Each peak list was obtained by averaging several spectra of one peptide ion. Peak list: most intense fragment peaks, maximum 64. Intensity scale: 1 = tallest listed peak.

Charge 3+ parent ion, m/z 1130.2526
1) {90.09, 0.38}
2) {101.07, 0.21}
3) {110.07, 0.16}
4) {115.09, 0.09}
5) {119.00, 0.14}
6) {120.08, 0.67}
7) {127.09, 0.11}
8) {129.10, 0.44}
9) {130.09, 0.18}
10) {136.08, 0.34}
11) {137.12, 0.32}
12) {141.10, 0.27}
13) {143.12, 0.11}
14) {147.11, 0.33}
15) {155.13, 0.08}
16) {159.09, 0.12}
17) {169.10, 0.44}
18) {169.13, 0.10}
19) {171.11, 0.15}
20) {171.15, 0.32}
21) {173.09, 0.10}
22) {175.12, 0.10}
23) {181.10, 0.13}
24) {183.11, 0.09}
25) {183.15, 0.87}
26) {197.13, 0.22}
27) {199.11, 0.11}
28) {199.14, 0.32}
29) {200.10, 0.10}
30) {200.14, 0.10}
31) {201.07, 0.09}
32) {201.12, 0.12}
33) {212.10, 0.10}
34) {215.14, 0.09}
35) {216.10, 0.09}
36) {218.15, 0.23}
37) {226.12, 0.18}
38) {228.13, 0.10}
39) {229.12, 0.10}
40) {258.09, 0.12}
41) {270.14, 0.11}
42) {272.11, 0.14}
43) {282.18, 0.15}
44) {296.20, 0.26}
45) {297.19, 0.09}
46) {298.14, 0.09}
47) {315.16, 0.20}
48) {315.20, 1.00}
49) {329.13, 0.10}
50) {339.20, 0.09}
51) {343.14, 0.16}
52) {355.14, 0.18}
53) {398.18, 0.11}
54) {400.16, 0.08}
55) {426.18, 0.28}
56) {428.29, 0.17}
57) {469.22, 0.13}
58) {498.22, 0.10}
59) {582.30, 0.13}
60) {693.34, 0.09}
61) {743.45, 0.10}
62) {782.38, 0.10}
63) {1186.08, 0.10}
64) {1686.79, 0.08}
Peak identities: 147.11: y1 +K; 218.15: y2 +A; 315.20: y3 +P; 428.29: y4 +L; 1686.79: y14; 1186.08: y22++; 199.14: b2 +VV; 296.20: b3 +P; 129.10: y1-H2O; 130.09: y1-NH3; 200.14: y2-H2O; 201.12: y2-NH3; 297.19: y3-H2O; 171.15: a2; 200.10: int(AAG); 258.09: int(GPC); 272.11: int(PCA); 282.18: int(LPA); 329.13: int(GPCA); 339.20: int(AGLP); 343.14: int(PCAA); 355.14: int(PGPC); 426.18: int(PGPCA); 120.08: imm. F; 136.08: imm. Y
Suggested sequence: VVPLPGPCAAITALSAAGLPSDRFC[+57.0215]YEGFLPAK - 0.90
Modified residues: carbamidomethylation on C25; Matched intensity: 49%; Taxon: Escherichia coli

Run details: This sample is of Escherichia coli origin. Fragmented by HCD.